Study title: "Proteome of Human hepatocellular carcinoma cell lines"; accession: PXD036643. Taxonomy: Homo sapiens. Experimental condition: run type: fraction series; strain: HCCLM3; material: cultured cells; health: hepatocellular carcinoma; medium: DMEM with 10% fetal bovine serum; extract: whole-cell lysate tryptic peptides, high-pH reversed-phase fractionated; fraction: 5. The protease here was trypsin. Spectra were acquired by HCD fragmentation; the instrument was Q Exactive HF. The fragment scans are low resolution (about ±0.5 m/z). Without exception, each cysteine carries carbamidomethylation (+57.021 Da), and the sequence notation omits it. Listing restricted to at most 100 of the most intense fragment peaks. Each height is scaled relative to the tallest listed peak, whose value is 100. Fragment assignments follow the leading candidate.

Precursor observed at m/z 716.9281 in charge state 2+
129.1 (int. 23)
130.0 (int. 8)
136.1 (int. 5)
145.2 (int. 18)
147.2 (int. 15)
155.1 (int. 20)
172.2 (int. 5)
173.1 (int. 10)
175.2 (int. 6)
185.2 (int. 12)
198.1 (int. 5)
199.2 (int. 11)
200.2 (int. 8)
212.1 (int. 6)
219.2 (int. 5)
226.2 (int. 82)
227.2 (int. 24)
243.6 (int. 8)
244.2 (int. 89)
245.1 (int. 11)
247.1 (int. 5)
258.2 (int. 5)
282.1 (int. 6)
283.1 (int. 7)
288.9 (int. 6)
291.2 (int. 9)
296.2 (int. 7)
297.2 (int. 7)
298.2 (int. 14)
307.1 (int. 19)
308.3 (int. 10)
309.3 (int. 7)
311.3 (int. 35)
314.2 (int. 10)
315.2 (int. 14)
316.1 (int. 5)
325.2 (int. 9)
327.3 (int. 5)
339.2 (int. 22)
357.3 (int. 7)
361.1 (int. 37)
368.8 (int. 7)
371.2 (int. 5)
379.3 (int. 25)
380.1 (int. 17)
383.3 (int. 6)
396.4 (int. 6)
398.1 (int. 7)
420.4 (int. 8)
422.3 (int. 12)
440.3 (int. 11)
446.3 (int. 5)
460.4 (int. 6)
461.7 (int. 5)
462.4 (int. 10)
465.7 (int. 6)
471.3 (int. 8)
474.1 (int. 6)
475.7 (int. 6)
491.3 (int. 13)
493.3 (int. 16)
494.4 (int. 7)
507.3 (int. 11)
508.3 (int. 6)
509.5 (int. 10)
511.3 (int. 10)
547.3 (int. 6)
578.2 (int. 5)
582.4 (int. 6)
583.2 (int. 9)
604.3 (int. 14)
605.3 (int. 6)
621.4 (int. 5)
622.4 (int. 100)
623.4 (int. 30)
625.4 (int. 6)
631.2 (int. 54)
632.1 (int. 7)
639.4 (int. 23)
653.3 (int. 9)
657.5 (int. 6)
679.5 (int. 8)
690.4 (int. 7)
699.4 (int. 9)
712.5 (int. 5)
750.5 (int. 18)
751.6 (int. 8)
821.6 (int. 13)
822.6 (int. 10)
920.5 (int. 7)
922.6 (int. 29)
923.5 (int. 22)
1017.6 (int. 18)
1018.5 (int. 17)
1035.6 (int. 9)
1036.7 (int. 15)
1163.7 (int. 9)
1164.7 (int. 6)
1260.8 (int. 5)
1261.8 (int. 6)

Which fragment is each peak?
y1 147.2
y2 244.2
y3 315.2
y6 622.4
y7 750.5
y8 821.6
y9 922.6
y10 1035.6
y12 1163.7
y12 2+ 582.4
y13 1260.8
y13 2+ 631.2
b2 173.1
b4 327.3
b5 398.1
b6 511.3
y1-H2O 129.1
y2-H2O 226.2
y3-H2O 297.2
y3-NH3 298.2
y5-H2O 507.3
y10-H2O 1017.6
y10-H2O 2+ 509.5
b2-H2O 155.1
b6-H2O 493.3
a2 145.2
b6-H2O isotope 494.4
y6 isotope 623.4
y7 isotope 751.6
y12 isotope 1164.7

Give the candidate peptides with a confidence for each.
TAPGALTAKPPLAPK
Probability correct: 99%

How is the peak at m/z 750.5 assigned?
For m/z 750.5, the assignment is y7: the last 7 residues (KPPLAPK), charge 1+.

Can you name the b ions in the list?
b2, b4, b5 and b6.